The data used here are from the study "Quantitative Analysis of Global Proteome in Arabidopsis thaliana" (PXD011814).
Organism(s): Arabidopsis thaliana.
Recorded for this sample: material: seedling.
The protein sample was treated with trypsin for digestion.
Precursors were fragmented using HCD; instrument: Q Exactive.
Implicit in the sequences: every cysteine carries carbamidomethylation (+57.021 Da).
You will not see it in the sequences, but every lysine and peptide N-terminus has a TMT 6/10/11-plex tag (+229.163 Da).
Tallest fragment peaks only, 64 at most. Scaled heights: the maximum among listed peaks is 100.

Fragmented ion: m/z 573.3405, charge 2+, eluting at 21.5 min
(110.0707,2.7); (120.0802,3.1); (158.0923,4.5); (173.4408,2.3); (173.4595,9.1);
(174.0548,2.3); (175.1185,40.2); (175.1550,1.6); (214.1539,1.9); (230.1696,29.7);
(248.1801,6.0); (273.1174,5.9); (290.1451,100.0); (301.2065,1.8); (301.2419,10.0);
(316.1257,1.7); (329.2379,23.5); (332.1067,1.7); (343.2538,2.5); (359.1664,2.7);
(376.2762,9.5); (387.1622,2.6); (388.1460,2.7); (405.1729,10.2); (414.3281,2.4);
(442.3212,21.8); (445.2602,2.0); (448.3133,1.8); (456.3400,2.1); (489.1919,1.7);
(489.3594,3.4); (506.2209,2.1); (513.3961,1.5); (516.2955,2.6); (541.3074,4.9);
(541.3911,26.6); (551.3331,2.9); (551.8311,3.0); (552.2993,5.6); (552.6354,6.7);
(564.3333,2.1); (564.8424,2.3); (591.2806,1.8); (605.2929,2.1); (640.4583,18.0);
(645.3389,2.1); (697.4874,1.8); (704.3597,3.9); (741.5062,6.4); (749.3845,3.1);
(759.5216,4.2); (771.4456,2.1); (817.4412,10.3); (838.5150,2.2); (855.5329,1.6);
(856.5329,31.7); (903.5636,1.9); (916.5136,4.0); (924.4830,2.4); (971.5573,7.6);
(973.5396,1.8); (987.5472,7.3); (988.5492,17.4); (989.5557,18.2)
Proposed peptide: VLVVTN[Deamidated]DR
P(correct): 99%
Mods: deamidation on N6 | Chemical formula: C47[13C]4H89N12[15N]O16 | Matched intensity: 71% | Cleavages seen: 7 of 7 | Measured neutral mass: 1144.666 Da
Interpreted peaks: y1 +R 175.1185, y2 +D 290.1451, y3 +N[Deamidated] 405.1729, y4 +T 506.2209, y5 +V 605.2929, y6 +V 704.3597, y7 +L 817.4412, b1 +V 329.2379, b2 +L 442.3212, b3 +V 541.3911, b4 +V 640.4583, b5 +T 741.5062, b6 +N[Deamidated] 856.5329, b7 +D 971.5573, y1-NH3 158.0923, y2-NH3 273.1174, y3-H2O 387.1622, y3-NH3 388.1460, y4-NH3 489.1919, b6-H2O 838.5150, a1 301.2419, a2 414.3281, a3 513.3961, precursor-H2O++ 564.3333, TN[Deamidated]D internal 332.1067, tag ion 230.1696